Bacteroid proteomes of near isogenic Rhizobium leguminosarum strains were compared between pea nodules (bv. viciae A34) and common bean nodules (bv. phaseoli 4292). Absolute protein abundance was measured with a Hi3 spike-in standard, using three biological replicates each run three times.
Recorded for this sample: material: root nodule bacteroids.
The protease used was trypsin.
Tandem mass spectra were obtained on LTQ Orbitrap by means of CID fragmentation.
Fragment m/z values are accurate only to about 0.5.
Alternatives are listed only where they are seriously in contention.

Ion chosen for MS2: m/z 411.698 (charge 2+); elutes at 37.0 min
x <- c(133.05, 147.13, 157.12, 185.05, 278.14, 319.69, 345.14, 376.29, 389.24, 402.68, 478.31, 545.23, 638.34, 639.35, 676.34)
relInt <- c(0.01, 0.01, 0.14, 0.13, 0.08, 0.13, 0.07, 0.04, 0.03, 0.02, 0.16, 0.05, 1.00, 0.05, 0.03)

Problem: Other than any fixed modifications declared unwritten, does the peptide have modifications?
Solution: Yes. Mods: carbamidomethylation on C3.

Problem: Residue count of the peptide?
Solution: 7 residues in total.

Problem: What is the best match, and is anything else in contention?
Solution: ALC[+57.0215]AEMK
Certainty: 99%

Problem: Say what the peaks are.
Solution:
| m/z | ion |
|---|---|
| 638.34 | y5 |
| 478.31 | y4 |
| 157.12 | a2 |
| 185.05 | b2 |
| 319.69 | y5 2+ |
| 278.14 | y2 |
| 345.14 | b3 |
| 639.35 | y5 M+1 |
| 545.23 | b5 |
| 376.29 | y6 2+ |
| 676.34 | b6 |
| 389.24 | y3-H2O |
| 402.68 | p-H2O 2+ |
| 147.13 | y1 |

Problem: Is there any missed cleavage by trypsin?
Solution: No site was missed.